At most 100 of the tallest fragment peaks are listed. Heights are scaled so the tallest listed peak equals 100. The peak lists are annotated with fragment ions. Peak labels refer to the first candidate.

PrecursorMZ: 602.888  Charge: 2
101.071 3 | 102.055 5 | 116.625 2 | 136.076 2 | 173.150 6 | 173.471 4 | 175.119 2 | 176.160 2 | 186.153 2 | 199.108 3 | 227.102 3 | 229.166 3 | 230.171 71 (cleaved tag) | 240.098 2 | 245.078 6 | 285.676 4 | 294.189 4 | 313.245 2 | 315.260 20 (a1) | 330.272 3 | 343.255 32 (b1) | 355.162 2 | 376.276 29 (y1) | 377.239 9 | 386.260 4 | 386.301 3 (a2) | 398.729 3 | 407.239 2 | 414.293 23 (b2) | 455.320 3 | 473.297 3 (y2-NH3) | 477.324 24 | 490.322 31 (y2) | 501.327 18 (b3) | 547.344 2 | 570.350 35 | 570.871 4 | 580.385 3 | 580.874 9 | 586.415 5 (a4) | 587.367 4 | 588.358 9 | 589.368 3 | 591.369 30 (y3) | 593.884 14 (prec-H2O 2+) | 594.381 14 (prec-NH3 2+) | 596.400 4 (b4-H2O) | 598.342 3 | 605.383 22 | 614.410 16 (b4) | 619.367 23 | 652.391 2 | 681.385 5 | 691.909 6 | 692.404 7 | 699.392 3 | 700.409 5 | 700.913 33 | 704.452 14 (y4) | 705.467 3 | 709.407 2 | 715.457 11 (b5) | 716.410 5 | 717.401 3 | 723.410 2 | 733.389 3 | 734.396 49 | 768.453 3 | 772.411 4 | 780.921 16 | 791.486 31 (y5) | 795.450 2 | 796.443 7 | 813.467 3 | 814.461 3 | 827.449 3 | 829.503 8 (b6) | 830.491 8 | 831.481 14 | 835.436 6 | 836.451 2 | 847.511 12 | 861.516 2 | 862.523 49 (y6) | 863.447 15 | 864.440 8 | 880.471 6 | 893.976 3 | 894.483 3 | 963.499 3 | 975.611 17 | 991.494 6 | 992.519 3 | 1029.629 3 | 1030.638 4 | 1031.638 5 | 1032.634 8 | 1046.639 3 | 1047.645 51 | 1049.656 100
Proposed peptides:
* (+229.16)-LASLTNK(+229.16) (prob. 99%)
Mods: a TMT 6/10/11-plex tag on the N-terminus and a TMT 6/10/11-plex tag on K7; Elemental formula: C48[13C]8H99N11[15N]2O15; Share of listed intensity explained: 39%; Backbone bonds with an ion: 6 of 6; Measured neutral mass: 1203.761 Da; Order not fixed by the main ion series: none

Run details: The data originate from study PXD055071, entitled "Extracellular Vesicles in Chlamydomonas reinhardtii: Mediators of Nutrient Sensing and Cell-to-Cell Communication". This one is from Chlamydomonas reinhardtii. The sample: material: extracellular vesicles from culture medium. The peptides result from digestion with trypsin. Acquisition: HCD on Orbitrap Fusion.